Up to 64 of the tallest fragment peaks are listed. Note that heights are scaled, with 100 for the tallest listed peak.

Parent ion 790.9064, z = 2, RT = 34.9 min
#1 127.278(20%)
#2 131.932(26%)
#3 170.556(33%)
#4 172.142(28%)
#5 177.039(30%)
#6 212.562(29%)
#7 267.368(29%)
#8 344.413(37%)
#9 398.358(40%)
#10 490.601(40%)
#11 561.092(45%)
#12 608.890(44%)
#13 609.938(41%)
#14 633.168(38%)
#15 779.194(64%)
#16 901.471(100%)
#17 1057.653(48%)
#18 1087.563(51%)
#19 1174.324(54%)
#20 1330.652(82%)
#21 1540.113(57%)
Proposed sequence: HIQDSVPNVTTDVR - 60%
Neutral mass: 1579.798 Da
Peak identities: y8 at 901.471 | y10 at 1087.563 | y12 at 1330.652

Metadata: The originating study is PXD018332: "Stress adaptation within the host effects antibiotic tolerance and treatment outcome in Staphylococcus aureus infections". Biological source: Staphylococcus aureus. Experimental condition: extract: insoluble protein fraction, trypsin digest. Digestion was done with trypsin. Acquired on Q Exactive.